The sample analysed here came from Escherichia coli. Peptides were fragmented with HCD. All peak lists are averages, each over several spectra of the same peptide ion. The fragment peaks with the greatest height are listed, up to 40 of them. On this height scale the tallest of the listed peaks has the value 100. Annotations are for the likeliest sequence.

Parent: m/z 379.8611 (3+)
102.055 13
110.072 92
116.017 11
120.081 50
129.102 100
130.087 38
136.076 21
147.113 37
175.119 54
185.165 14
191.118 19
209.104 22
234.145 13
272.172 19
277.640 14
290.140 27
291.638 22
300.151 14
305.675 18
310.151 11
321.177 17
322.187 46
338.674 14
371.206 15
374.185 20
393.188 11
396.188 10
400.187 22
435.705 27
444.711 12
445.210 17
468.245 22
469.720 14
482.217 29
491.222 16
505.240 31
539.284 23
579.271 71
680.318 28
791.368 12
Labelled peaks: [(147.113, "y1"), (234.145, "y2"), (321.177, "y3"), (468.245, "y4"), (539.284, "y5"), (338.674, "y6²⁺"), (791.368, "y7"), (396.188, "y7²⁺"), (469.720, "y8²⁺"), (505.240, "y9²⁺"), (300.151, "b5²⁺"), (129.102, "y1-H2O"), (130.087, "y1-NH3"), (445.210, "b4-NH3"), (291.638, "b5-NH3²⁺"), (374.185, "parent-NH3³⁺"), (209.104, "int. HA"), (110.072, "immonium H"), (120.081, "immonium F")]
Sequence: KAFDHAFSSK
Estimated confidence: 99%
Chemical formula: C52H76N14O15 | Matched intensity: 53%